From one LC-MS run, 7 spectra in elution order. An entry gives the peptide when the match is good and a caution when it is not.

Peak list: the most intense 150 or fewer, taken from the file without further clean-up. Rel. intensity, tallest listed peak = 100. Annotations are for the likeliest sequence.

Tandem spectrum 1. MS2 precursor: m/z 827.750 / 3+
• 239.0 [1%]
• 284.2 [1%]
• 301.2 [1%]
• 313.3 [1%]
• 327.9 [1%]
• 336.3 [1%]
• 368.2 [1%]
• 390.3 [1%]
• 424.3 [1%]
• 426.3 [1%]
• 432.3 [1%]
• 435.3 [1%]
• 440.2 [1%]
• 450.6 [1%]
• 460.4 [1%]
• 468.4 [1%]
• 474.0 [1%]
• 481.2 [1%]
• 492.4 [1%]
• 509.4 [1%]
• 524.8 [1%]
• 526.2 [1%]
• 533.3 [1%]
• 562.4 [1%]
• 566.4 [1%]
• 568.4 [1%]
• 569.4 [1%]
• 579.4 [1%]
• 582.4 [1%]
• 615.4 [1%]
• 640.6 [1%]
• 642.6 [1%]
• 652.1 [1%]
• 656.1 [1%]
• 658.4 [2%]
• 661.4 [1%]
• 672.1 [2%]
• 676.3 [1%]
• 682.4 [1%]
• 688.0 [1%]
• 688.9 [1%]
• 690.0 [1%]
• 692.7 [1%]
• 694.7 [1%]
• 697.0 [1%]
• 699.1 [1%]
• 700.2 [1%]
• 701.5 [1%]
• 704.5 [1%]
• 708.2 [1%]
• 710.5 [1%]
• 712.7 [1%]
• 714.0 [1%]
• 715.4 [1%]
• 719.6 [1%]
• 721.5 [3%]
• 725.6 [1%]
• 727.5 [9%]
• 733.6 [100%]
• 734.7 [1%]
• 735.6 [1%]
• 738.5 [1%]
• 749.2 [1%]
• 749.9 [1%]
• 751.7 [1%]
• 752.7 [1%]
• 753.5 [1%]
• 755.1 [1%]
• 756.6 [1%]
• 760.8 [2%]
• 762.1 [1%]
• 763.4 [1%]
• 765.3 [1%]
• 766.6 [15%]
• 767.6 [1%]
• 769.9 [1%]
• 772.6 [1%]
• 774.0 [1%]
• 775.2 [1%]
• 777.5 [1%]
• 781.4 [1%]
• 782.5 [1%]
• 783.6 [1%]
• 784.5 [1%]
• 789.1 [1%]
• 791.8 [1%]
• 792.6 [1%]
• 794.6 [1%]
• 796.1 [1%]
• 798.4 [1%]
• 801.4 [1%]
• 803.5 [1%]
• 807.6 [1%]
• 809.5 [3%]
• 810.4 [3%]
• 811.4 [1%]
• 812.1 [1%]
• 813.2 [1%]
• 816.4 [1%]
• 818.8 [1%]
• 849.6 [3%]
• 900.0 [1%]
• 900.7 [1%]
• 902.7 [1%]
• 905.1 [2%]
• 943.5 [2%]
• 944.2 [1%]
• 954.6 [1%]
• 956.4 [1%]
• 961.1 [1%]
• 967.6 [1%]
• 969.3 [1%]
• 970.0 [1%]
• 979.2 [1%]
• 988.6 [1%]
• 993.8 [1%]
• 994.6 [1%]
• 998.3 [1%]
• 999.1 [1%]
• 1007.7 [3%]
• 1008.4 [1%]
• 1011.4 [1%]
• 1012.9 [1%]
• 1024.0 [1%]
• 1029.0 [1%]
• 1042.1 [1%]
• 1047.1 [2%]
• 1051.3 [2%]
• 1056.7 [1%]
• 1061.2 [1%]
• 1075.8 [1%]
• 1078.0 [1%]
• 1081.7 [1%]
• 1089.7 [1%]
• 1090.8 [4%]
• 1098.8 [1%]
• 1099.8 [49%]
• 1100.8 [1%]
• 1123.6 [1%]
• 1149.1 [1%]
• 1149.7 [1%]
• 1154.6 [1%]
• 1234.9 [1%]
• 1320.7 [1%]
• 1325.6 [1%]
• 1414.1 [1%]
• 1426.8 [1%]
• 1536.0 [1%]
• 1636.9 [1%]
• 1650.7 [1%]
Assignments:
727.5: y21-H2O+++
733.6: y21+++
766.6: y22+++ or b9-H2O
849.6: y15++
1007.7: y19++
1051.3: y20++
1099.8: y21++
Proposed sequence: ALVPSGASTGEHEAVELRDGDKSR, probability 90%
Bond coverage: 4 of 23

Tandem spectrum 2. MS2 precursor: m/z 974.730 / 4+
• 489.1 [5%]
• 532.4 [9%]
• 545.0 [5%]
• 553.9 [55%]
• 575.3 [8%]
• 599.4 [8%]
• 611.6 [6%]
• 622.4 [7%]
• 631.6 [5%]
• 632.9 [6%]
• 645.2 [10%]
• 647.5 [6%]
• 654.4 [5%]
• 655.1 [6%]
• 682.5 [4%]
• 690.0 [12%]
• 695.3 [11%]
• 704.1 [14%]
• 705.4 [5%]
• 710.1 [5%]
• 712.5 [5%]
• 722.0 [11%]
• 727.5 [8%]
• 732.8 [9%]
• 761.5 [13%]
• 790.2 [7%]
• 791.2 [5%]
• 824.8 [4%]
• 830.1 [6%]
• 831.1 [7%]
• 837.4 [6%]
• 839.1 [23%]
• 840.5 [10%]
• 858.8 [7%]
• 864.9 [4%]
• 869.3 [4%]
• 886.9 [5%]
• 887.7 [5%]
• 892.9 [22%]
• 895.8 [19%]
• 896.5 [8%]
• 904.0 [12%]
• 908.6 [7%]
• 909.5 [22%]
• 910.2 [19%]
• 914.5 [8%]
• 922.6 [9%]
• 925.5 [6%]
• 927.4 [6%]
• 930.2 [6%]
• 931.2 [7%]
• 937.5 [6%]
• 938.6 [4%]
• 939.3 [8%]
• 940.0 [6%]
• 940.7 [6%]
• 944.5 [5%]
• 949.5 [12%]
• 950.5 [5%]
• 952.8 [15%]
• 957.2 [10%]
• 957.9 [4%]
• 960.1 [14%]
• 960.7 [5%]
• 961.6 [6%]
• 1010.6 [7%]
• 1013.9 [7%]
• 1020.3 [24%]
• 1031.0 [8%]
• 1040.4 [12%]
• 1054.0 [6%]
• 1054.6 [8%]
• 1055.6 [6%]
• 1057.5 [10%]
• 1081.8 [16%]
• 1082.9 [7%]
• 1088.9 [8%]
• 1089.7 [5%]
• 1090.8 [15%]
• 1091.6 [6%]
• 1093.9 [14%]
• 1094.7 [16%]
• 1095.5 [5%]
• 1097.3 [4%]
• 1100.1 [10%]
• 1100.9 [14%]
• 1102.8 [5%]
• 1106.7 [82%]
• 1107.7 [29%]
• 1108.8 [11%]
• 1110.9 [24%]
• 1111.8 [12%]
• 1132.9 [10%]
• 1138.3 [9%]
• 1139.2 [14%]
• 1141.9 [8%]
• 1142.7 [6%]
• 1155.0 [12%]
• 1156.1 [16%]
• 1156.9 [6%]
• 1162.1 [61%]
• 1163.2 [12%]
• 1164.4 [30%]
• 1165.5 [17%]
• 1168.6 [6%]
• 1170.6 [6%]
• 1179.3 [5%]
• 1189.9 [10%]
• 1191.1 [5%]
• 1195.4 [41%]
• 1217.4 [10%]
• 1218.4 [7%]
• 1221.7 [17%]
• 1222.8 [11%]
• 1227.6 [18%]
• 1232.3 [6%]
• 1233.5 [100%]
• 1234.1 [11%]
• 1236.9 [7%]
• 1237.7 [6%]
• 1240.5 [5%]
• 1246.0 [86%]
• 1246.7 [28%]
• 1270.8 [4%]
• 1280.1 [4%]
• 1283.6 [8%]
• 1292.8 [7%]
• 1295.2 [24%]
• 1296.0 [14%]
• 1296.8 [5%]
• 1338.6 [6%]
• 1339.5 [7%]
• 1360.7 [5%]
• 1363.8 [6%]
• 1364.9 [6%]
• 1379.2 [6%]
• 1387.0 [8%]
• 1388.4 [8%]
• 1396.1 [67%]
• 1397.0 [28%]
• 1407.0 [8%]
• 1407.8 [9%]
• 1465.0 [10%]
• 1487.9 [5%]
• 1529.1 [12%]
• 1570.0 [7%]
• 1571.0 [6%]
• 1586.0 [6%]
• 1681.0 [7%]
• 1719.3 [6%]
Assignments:
532.4: y4
553.9: y9++
599.4: b6
704.1: b14++ or y12++
761.5: y6
839.1: b17++
840.5: b8
895.8: b18++
908.6: y7
909.5: y15++ or y24+++
1031.0: b21-H2O++
1054.0: y18++
1057.5: y29+++
1081.8: b22-H2O++
1090.8: b22++
1100.1: y30+++
1106.7: y9
1107.7: y9 isotope
1110.9: y19++
1162.1: y32+++
1164.4: b23++
1170.6: b12
1217.4: y21++
1221.7: y10
1222.8: y10 isotope
1246.0: b24++ or y22++
1295.2: y23++
1363.8: y24++
1396.1: b27++
1465.0: y26++
1529.1: y28++
Proposed sequence: AKNVADQIGATTHVGNVLSSDTFYNADPTFNDAWKK, probability 99%
Bond coverage: 17 of 35

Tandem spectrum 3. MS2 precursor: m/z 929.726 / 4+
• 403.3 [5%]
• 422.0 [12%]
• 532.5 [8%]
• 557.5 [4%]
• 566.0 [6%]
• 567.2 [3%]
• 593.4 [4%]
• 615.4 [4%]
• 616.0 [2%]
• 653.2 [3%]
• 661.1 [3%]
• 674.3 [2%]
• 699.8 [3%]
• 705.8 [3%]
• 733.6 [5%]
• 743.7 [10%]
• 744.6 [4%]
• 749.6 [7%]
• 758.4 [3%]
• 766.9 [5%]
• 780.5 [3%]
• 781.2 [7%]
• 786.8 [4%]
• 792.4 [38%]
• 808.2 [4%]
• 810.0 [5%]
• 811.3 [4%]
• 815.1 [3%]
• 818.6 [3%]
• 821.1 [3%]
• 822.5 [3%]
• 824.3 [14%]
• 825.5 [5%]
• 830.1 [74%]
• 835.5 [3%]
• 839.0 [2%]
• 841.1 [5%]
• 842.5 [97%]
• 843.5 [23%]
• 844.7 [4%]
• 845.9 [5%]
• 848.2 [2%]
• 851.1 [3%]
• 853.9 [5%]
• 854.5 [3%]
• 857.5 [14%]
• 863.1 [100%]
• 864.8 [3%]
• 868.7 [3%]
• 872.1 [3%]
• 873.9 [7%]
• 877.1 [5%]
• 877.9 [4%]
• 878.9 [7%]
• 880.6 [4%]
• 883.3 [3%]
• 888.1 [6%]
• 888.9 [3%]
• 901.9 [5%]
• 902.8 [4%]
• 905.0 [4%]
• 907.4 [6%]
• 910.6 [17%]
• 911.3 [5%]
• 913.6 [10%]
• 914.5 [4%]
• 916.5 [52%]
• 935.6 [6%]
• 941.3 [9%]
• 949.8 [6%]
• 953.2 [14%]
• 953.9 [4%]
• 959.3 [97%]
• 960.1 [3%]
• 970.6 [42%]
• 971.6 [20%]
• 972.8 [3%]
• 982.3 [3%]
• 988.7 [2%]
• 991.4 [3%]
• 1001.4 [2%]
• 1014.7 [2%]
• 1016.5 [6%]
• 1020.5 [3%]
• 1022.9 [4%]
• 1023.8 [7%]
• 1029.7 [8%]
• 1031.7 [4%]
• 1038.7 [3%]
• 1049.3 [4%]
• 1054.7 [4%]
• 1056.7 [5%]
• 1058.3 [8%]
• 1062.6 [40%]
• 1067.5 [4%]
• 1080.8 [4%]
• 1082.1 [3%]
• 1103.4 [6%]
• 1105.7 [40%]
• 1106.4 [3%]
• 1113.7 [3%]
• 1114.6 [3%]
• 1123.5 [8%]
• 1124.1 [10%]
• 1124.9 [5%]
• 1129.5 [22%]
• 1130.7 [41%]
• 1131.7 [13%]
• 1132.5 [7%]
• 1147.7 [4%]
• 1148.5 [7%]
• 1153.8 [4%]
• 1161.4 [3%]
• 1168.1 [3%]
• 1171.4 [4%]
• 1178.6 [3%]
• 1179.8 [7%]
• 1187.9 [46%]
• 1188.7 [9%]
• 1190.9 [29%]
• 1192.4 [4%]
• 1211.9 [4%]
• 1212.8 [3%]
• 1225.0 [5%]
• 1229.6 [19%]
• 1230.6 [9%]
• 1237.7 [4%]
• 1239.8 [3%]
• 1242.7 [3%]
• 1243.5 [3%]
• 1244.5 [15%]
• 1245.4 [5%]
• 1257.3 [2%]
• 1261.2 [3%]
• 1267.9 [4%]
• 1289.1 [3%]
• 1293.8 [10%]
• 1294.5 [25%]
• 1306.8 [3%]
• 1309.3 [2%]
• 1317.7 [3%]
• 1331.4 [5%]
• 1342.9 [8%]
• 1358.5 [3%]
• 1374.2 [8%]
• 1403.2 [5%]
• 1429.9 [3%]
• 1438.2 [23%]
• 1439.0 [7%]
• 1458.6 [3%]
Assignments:
403.3: y4
422.0: y8++
792.4: b22+++ or y15++
830.1: b23+++
842.5: y8
843.5: y8 isotope
863.1: b24+++
907.4: b8
913.6: y9
914.5: y9 isotope
916.5: b25+++
959.3: b18++
970.6: y10
971.6: y10 isotope
1020.5: b9
1029.7: b29+++
1058.3: b20-H2O++
1062.6: b30+++
1105.7: b31+++
1130.7: y11
1131.7: y11 isotope
1187.9: b22++
1190.9: b34+++ or y23-NH3++
1229.6: y12
1230.6: y12 isotope
1244.5: b23++
1293.8: b24++
1438.2: b27++
Proposed sequence: DKHPDADKLSVLNVNVGNDTLQIVC(+57.02)GAPNVEAGQK, probability 99%
Bond coverage: 12 of 34

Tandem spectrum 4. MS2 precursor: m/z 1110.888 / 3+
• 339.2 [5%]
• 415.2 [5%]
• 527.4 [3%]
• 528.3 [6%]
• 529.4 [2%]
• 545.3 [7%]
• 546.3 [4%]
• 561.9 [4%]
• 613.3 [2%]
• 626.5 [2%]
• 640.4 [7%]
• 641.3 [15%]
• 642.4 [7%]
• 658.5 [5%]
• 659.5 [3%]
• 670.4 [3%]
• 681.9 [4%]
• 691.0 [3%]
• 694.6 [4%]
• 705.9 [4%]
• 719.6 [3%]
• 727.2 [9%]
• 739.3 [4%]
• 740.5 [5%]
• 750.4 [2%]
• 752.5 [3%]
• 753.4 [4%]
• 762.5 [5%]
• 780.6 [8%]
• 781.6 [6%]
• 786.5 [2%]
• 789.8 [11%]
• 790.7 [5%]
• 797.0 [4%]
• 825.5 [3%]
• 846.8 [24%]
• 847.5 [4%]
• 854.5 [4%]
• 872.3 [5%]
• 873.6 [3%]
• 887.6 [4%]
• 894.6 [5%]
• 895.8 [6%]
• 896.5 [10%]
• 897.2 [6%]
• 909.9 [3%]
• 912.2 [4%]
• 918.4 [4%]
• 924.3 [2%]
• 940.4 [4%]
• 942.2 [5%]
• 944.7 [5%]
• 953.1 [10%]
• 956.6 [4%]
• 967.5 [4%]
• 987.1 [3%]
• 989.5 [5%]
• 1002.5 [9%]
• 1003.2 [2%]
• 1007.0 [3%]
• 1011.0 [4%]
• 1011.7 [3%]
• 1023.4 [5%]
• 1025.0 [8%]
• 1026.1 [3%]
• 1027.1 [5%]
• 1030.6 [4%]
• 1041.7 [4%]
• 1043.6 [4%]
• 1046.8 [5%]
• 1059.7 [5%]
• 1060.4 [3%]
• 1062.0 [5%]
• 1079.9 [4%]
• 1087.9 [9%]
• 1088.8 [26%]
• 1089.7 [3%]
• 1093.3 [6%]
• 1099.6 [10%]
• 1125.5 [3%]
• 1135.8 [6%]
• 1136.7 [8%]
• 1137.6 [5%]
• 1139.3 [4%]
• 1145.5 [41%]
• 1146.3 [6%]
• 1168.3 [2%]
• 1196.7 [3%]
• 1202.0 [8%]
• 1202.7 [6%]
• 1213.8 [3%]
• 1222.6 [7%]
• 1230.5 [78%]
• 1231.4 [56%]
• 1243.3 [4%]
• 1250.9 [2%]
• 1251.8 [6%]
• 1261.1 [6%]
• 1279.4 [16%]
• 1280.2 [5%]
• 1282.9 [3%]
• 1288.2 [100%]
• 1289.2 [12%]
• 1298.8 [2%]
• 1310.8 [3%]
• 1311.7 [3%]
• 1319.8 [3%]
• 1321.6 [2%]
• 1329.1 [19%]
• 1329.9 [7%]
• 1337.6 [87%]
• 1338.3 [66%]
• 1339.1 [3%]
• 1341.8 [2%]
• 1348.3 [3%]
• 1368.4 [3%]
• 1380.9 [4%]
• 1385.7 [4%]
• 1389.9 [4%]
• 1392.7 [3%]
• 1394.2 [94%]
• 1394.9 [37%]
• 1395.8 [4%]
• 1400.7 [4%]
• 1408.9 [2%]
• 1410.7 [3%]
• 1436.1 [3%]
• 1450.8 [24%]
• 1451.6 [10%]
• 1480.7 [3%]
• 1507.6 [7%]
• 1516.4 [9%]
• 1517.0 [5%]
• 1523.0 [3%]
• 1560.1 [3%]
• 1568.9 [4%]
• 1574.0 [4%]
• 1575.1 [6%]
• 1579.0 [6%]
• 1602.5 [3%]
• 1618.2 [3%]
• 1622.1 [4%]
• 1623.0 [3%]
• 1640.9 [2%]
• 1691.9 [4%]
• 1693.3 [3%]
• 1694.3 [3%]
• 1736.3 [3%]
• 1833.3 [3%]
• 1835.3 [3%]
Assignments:
545.3: b5
641.3: b6-NH3
642.4: b6-NH3 isotope
658.5: b6
659.5: b6 isotope
789.8: y13++
846.8: y14++
872.3: b8
1087.9: y19++
1145.5: y20++
1230.5: y22++
1337.6: y24++
1394.2: y25++
1450.8: y26++
1480.7: y12
1691.9: y14
Proposed sequence: QGDMIIVDGLNGDVIVNPTEDELIAYQDKR, probability 99%
Bond coverage: 9 of 29

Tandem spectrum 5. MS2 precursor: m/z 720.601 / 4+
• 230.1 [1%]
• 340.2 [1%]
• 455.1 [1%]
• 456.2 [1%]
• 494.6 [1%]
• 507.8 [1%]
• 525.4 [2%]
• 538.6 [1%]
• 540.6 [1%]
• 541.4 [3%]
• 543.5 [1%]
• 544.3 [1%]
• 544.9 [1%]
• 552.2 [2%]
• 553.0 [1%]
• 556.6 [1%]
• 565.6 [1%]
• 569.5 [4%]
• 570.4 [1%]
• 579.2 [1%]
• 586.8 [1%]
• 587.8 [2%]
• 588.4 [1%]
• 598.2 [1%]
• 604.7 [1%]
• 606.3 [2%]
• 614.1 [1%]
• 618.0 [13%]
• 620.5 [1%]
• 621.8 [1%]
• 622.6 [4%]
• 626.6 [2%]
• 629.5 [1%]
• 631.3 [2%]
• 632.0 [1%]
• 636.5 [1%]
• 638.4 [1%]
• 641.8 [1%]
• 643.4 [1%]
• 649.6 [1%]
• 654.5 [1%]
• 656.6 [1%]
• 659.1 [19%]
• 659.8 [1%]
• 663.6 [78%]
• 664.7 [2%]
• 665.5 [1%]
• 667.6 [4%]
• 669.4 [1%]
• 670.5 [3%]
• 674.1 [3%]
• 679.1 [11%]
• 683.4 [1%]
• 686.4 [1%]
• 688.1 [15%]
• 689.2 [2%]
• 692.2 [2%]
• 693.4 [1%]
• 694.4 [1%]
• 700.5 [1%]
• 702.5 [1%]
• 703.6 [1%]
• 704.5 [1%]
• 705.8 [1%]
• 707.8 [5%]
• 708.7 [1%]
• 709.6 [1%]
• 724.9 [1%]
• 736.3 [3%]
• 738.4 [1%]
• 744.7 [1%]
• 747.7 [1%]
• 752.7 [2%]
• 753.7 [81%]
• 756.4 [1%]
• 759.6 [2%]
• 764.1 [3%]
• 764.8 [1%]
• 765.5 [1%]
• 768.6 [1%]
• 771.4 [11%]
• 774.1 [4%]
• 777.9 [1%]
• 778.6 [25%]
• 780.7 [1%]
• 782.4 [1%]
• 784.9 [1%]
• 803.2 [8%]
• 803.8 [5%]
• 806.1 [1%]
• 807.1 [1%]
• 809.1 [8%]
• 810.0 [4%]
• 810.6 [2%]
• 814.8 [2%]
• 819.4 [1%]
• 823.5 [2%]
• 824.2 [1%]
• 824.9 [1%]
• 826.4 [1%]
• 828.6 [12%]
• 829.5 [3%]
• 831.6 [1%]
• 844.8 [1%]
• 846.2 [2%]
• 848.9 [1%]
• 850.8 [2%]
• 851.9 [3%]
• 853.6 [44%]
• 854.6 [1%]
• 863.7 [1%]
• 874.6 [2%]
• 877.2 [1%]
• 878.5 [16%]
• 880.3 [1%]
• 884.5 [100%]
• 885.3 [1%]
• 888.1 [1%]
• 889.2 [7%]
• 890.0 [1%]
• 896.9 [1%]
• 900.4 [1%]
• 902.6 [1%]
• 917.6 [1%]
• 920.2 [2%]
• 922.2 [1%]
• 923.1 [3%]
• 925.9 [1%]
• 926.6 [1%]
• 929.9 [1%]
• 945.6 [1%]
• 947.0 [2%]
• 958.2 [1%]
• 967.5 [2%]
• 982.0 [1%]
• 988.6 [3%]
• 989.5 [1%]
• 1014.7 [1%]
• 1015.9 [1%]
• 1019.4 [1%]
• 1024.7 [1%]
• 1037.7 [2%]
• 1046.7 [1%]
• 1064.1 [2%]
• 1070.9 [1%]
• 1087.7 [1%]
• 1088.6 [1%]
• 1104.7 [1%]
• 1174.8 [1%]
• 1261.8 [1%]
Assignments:
541.4: y5
618.0: y11++
667.6: y12++
670.5: y6-H2O
679.1: b12-H2O++
688.1: b12++
753.7: y14++
759.6: y7
771.4: y21+++
774.1: b14++
823.5: b15++
853.6: y16++
878.5: y24-H2O+++
884.5: y24+++
889.2: y17++
988.6: y9
989.5: y9 isotope
Proposed sequence: NDPELGKYWASLGDVFVNDAFGTAHR, probability 99%
Bond coverage: 10 of 25

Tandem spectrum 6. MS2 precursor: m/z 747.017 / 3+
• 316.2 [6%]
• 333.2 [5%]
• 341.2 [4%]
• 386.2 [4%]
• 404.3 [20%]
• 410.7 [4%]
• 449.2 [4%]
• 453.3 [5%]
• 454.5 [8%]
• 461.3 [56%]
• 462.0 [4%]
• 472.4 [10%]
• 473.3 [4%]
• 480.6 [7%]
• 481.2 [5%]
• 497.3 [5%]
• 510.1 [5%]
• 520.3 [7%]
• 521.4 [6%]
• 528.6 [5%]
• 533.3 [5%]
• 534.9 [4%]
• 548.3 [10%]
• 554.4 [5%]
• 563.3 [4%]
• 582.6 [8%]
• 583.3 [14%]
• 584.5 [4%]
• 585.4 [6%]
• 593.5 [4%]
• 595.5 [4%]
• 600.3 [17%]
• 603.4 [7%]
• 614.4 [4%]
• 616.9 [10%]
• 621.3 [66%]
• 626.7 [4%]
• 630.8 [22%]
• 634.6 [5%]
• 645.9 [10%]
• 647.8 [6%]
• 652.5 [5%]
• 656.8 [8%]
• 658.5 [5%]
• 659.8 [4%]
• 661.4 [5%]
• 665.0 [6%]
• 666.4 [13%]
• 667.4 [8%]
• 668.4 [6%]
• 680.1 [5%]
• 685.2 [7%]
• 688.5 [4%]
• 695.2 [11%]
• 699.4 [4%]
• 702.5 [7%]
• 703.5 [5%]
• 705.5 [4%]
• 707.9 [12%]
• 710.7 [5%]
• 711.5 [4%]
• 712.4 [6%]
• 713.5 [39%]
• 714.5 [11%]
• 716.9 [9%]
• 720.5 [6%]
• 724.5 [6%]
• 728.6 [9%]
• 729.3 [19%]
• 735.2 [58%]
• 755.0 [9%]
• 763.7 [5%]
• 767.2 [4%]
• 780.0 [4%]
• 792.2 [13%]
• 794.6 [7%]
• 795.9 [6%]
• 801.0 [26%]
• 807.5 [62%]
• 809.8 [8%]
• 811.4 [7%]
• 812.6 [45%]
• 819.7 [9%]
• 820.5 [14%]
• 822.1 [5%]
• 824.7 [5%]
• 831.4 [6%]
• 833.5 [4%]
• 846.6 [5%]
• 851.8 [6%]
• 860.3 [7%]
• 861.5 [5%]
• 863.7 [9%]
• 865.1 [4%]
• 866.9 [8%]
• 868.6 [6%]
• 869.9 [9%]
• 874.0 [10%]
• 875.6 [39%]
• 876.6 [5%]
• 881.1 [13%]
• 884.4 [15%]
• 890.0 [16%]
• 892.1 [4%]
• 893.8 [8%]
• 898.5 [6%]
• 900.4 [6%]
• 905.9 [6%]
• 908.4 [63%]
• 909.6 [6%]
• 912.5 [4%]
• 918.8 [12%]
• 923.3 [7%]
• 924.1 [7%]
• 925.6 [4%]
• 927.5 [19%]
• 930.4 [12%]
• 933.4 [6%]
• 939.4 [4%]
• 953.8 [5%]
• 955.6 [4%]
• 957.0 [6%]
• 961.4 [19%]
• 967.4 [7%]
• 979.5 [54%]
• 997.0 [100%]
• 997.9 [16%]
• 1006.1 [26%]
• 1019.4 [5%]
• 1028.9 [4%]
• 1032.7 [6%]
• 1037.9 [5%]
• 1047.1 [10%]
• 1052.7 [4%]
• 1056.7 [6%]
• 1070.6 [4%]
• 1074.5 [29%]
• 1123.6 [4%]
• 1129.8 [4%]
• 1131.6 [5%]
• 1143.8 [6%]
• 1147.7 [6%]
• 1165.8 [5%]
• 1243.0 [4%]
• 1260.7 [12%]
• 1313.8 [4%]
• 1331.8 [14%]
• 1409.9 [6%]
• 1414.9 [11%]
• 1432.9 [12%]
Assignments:
316.2: b3
404.3: y3
461.3: y4
472.4: b5
473.3: b5 isotope
583.3: y9++ or b6-NH3
600.3: b6
603.4: y5-H2O
621.3: y5
630.8: b11++
656.8: y10++
666.4: b12++
707.9: b13-H2O++
713.5: b7
716.9: b13++
755.0: y12-H2O++
801.0: b14-H2O++
807.5: y6
812.6: b8
820.5: y13++
875.6: y14-H2O++
881.1: b15-H2O++
884.4: y14++
890.0: b15++
908.4: y7
909.6: y7 isotope
918.8: b16++
927.5: b9
961.4: y8-H2O
979.5: y8
997.0: y17-H2O++
1006.1: y17++
1047.1: b18++
1070.6: y18++
1074.5: b10
1260.7: b11
1331.8: b12
1432.9: b13
Proposed sequence: VESGVQLVDFWATWC(+57.02)GPC(+57.02)K, probability 99%
Bond coverage: 16 of 18

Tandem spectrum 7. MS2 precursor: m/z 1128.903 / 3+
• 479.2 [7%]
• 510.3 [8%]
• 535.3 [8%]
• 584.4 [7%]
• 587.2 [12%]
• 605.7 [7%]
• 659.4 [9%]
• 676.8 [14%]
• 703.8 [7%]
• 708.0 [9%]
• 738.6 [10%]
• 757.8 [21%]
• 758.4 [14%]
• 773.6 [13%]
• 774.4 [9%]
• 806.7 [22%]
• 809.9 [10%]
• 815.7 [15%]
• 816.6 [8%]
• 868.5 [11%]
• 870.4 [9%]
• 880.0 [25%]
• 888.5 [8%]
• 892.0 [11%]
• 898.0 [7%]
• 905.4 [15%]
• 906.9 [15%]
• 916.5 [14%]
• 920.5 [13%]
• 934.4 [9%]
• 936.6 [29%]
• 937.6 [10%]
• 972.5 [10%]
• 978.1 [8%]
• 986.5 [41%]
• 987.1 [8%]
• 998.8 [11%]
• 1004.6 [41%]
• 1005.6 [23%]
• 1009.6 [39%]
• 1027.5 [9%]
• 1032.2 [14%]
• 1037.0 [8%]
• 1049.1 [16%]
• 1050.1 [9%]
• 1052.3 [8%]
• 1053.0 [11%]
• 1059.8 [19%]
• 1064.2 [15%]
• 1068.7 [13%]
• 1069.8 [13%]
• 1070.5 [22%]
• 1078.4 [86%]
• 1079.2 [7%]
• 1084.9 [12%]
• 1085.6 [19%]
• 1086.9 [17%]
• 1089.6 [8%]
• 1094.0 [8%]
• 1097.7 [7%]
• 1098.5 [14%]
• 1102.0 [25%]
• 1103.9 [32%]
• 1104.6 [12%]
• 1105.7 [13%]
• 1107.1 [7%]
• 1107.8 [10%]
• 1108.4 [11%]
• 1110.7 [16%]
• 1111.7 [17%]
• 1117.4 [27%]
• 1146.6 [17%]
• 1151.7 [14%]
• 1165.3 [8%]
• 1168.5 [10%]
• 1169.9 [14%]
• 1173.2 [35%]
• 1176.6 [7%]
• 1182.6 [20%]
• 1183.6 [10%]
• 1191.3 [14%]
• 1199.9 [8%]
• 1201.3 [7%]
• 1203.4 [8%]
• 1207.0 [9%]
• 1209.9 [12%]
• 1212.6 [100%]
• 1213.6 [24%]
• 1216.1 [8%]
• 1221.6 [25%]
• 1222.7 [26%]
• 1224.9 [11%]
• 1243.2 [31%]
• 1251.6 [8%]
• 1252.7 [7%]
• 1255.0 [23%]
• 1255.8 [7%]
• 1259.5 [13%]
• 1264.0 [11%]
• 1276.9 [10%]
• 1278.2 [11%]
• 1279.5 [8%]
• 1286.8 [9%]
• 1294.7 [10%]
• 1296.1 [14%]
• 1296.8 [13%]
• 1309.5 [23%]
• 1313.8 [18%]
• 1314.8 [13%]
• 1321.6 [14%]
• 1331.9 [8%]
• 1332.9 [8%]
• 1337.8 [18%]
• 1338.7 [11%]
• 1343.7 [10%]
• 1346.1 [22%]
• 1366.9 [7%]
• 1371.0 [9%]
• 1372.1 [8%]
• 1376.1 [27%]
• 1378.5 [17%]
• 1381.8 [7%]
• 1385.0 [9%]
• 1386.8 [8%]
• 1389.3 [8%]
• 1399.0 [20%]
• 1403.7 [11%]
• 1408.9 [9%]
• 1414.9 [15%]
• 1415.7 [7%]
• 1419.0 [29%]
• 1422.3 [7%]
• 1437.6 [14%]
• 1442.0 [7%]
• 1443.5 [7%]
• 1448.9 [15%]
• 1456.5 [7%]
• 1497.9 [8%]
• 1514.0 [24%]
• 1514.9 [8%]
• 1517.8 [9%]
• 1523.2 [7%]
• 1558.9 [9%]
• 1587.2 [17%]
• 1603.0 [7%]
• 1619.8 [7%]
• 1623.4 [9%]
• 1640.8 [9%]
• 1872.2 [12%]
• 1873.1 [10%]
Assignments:
535.3: b5
758.4: y7
815.7: b15++
880.0: b16++
905.4: b8
936.6: b17++
986.5: b18++
1004.6: b9
1005.6: b9 isotope
1037.0: b19++
1078.4: b20-H2O++
1084.9: y20++
1097.7: y10-H2O
1103.9: b10
1191.3: y22++
1212.6: y11
1213.6: y11 isotope
1313.8: y12
1314.8: y12 isotope
1331.9: b12
1332.9: b12 isotope
1414.9: y13
1415.7: y13 isotope
1514.0: y14
1514.9: y14 isotope
1872.2: b17
1873.1: b17 isotope
Proposed sequence: FGSGWAWLVVNNGQLEIVTTPNQDNPLTEGK, probability 75% / FGSGWAWLVVNNGQLEIVTTPNQDNPITEGK, probability 10%
These differ only by I and L, which have the same mass.

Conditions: This sample is of Staphylococcus aureus subsp. aureus str. Newman origin. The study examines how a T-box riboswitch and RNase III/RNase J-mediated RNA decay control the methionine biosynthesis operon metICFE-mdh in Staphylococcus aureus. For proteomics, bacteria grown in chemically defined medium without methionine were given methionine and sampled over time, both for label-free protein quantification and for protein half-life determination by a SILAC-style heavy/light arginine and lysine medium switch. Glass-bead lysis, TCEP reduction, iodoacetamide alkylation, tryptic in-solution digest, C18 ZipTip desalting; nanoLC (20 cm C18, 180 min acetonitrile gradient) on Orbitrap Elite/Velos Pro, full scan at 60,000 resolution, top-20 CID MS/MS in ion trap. The peptides result from digestion with trypsin. How were the ions fragmented? By CID. Expect fragment mass errors of up to 0.5 m/z.